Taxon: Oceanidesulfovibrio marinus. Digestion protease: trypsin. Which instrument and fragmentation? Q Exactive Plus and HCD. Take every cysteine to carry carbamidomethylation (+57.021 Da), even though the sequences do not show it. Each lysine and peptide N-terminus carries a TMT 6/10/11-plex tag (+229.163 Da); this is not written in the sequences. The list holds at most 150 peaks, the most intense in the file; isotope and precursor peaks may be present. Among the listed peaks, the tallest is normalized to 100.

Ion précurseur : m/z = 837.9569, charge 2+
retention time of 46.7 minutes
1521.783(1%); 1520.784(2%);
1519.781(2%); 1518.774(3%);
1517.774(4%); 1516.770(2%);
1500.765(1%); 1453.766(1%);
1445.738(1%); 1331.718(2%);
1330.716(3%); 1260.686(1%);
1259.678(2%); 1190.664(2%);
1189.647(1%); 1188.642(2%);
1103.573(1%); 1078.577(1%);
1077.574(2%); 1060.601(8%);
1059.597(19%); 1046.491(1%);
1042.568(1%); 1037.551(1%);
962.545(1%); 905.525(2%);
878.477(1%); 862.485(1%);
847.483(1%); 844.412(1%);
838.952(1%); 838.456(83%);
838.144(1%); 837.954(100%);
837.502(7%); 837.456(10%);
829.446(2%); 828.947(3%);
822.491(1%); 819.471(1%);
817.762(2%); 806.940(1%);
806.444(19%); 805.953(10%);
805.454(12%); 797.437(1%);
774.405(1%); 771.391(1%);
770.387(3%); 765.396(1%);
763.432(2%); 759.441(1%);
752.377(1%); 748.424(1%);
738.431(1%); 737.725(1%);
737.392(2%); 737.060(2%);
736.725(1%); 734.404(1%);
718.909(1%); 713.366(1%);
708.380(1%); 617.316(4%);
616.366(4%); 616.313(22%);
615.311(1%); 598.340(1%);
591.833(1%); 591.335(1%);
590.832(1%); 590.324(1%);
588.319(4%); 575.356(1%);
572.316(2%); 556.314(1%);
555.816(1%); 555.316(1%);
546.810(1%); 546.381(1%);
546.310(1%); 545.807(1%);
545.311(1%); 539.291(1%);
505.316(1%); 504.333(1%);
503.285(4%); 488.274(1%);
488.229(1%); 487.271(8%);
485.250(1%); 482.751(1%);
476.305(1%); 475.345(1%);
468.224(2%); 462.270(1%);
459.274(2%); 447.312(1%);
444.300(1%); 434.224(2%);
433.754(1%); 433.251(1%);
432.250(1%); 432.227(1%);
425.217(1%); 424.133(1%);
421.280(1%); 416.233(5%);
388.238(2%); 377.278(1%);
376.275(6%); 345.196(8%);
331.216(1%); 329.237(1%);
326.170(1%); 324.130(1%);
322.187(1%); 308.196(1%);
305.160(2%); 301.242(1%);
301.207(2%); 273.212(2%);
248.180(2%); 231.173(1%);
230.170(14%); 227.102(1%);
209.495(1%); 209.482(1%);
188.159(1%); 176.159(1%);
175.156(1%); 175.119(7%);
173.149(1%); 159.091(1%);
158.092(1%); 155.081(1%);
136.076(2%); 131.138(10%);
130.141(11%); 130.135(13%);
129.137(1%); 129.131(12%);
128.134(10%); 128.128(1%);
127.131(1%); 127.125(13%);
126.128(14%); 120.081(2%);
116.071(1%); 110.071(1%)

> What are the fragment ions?
175.119,y1+ +R
322.187,y2+ +F
485.250,y3+ +Y
905.525,y7+
962.545,y8+ +G
1059.597,y9+ +P
1188.642,y10+ +E
1259.678,y11+ +A
1330.716,y12+ +A
345.196,b1+ +D
416.233,b2+ +A
487.271,b3+ +A
616.313,b4+ +E
713.366,b5+ +P
770.387,b6+ +G
1077.574,b9+ +PPL
1190.664,b10+ +I
158.092,y1-NH3+
305.160,y2-NH3+
468.224,y3-NH3+
1042.568,y9-NH3+
752.377,b6-H2O+
388.238,a2+
459.274,a3+
588.319,a4+
828.947,precursor-H2O++
837.954,precursor++
155.081,internal PG
227.102,internal EP
308.196,internal PPL
421.280,internal PPLI
462.270,internal PGPPL
575.356,internal PGPPLI
120.081,immonium F
136.076,immonium Y
230.170,whole tag
126.128,reporter
127.125,reporter
127.131,reporter
128.128,reporter
128.134,reporter
129.131,reporter
129.137,reporter
130.135,reporter
130.141,reporter
131.138,reporter
231.173,whole tag M+1
488.274,b3+ M+1
617.316,b4+ M+1
771.391,b6+ M+1
829.446,precursor-H2O++ M+1
838.456,precursor++ M+1
838.952,precursor++ M+2
1060.601,y9+ M+1
1078.577,b9+ M+1
1189.647,y10+ M+1
1260.686,y11+ M+1
1331.718,y12+ M+1

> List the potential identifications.
DAAEPGPPLIYFR
P(correct): 0.99

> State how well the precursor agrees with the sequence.
The theoretical m/z is 837.9563, which gives an error of +0.7 ppm.